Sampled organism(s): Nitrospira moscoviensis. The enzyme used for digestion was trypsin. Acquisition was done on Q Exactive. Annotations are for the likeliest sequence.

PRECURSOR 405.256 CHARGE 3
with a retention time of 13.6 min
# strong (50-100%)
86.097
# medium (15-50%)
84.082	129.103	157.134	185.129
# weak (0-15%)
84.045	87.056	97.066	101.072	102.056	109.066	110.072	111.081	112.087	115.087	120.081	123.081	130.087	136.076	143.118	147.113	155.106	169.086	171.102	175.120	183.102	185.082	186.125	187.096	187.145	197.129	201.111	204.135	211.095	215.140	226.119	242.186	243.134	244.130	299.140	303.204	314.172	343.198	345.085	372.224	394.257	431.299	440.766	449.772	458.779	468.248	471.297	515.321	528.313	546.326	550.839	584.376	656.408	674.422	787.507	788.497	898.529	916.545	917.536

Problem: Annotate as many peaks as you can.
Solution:
* 147.113 = y_1
* 204.135 = y_2
* 303.204 = y_3
* 431.299 = y_4
* 546.326 = y_5
* 674.422 = y_6
* 787.507 = y_7
* 394.257 = y_7(2+)
* 916.545 = y_8
* 458.779 = y_8(2+)
* 515.321 = y_9(2+)
* 550.839 = y_10(2+)
* 185.129 = b_2
* 129.103 = y_1-H2O
* 130.087 = y_1-NH3
* 186.125 = y_2-H2O
* 528.313 = y_5-H2O
* 656.408 = y_6-H2O
* 449.772 = y_8-H2O(2+)
* 157.134 = a_2
* 215.140 = internal LE-CO
* 242.186 = internal LK
* 243.134 = internal LE
* 244.130 = internal KD
* 314.172 = internal ALE
* 343.198 = internal DKV
* 372.224 = internal KDK
* 471.297 = internal KDKV
* 84.045 = imm. E-H2O
* 84.082 = imm. K-NH3
* 86.097 = imm. L/I
* 102.056 = imm. E

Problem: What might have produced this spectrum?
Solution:
- IALELKDKVGK [firm]

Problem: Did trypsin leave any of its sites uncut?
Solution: Missed sites: 2, after K6 and K8.

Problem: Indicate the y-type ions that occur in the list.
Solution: y1, y2, y3, y4, y5, y6, y7, y8, y9 and y10.